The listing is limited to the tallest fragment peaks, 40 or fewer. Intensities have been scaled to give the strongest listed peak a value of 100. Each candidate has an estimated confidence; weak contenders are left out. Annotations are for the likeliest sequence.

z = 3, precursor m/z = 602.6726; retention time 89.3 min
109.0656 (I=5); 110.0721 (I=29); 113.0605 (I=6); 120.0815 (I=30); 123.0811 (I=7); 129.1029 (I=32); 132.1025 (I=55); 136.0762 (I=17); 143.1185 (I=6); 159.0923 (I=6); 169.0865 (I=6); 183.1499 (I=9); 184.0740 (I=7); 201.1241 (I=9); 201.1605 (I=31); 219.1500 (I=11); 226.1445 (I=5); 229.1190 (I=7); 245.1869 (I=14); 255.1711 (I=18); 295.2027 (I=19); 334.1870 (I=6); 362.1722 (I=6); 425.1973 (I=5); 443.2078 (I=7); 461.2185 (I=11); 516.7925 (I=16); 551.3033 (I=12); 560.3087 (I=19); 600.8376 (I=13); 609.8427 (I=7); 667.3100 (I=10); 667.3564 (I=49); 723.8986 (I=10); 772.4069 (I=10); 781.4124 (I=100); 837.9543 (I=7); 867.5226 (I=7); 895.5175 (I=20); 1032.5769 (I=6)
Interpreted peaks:
132.1025 → y1 +L
245.1869 → y2 +L
895.5175 → b8
1032.5769 → b9 +H
516.7925 → b9++
560.3087 → b10++ +S
609.8427 → b11++ +V
667.3564 → b12++ +D
723.8986 → b13++ +L
781.4124 → b14++ +D
837.9543 → b15++ +L
551.3033 → b10-H2O++
600.8376 → b11-H2O++
772.4069 → b14-H2O++
867.5226 → a8
201.1241 → int(SI)
229.1190 → int(DL)
110.0721 → Imm-H
159.0923 → Imm-W
First choice: WRAPIASIHSVDLDLL
How sure: 99%
PTMs: none
Chemical formula: C83H132N22O23
Monoisotopic mass: 1804.9836 Da
Precursor mass error: +6.9 ppm
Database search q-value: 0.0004
From protein: Protein AF1q (Mllt11, P97783)
Species: Mus musculus
Precursor neutral mass: 1804.996 Da
Order not fixed by the main ion series: W1-I8

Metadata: The analysed material came from Mus musculus. Experimental condition: material: brain; strain: C57BL/KS; genotype: Lepr db/+; health: lean control; time: age 15 weeks. The samples were not digested with a protease. How were the ions fragmented? By HCD.